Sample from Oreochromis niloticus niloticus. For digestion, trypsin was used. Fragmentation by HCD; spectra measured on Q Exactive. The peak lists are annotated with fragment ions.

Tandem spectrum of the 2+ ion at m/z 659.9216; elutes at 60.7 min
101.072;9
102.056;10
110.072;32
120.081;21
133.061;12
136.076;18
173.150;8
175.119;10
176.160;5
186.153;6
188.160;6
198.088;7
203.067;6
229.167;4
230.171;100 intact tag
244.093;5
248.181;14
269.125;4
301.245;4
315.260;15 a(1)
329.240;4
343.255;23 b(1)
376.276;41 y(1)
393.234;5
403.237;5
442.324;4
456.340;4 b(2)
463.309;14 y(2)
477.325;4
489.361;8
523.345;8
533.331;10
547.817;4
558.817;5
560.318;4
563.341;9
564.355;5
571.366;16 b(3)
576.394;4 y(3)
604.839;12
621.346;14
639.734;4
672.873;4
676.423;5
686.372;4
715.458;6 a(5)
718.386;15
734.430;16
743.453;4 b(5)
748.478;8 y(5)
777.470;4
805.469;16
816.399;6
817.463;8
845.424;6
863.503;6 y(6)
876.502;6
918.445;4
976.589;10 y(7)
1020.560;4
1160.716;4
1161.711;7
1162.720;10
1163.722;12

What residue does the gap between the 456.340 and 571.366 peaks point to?
Between the peaks lies a gap of 115.026, matching aspartate (D), for which the residue mass is 115.027.

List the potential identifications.
(+229.16)-ILDTALSK(+229.16)
Confidence: very high